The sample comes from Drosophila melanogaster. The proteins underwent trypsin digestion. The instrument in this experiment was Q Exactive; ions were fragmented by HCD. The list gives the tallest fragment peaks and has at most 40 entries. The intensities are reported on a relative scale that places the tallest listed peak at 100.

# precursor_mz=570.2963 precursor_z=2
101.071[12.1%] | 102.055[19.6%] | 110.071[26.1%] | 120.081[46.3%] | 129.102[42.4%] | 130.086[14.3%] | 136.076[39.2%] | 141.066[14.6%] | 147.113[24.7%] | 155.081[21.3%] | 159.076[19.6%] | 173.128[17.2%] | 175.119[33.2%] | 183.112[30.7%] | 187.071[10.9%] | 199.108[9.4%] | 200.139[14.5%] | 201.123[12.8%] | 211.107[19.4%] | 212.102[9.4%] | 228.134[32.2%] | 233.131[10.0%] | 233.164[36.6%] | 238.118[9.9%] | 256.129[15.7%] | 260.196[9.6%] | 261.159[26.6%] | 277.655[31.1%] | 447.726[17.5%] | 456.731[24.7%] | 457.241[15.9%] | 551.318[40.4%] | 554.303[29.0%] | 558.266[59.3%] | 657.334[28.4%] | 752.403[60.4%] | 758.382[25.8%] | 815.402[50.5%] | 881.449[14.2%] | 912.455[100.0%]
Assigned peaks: 175.119 [y1]; 558.266 [y4]; 657.334 [y5]; 758.382 [y6]; 815.402 [y7]; 912.455 [y8]; 456.731 [y8++]; 228.134 [b2]; 447.726 [y8-H2O++]; 211.107 [b2-NH3]; 200.139 [a2]; 141.066 [int. GT-H2O]; 155.081 [int. PG]; 159.076 [int. GT]; 173.128 [int. TV-CO]; 183.112 [int. TV-H2O]; 201.123 [int. TV]; 212.102 [int. NP]; 238.118 [int. PGT-H2O]; 256.129 [int. PGT]; 136.076 [imm(Y)]
Potential peptides: {"INPGTVGYYR": "almost certain, 99%"}
Precursor mass error: +0.8 ppm
Cleavages seen: 6 of 9
Residues whose order the peaks leave open: I1-N2, G7-Y9